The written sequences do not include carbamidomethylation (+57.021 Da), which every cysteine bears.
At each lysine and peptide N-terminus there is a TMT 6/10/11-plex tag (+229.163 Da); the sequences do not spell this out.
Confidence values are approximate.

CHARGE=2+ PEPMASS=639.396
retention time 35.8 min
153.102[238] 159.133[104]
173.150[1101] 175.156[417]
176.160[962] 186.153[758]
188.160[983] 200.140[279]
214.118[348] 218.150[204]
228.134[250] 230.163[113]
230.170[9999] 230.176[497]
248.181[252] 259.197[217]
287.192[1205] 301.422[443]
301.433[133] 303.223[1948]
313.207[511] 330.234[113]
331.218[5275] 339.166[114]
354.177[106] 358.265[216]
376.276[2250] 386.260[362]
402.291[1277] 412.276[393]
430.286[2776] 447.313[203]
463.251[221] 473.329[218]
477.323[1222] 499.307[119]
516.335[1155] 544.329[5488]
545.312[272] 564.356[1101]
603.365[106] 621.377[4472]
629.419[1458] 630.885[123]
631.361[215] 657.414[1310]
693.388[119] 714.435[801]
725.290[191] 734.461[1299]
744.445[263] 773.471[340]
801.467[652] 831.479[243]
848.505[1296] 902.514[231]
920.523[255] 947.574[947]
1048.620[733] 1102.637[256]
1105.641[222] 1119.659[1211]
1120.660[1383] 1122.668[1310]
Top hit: TVNIGSTK
Chance of being right: 99%
Competing matches: none
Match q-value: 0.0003 | Species: Mus musculus | Measured neutral mass: 1276.777 Da | Stretches of unproven order: none
What each peak is: intact tag = 230.170 | b3 = 544.329 | b1 = 331.218 | y4 = 621.377 | b2 = 430.286 | y1 = 376.276 | a1 = 303.223 | a4 = 629.419 | b4 = 657.414 | y5 = 734.461 | y6 = 848.505 | a2 = 402.291 | y2 = 477.323 | a3 = 516.335 | y3 = 564.356 | y7 = 947.574 | b5 = 714.435 | b6 = 801.467 | b2-H2O = 412.276 | VN internal = 214.118 | a6 = 773.471 | NI-CO internal = 200.140 | NI internal = 228.134 | y6-NH3 = 831.479 | b7 = 902.514 | y1-H2O = 358.265 | precursor-NH3^2+ = 630.885 | y4-H2O = 603.365

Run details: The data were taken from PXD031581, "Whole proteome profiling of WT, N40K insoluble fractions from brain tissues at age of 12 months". The sample was prepared from Mus musculus. Conditions of this sample: run type: fraction series; material: hippocampus; time: 12 months of age; extract: RIPA-insoluble fraction (8 M urea, 2% SDS); tmt mix: wild type and N40K transgenic; fraction: 15. Digestion protease: trypsin. The mass spectrometer used was Q Exactive HF, with HCD as the fragmentation method.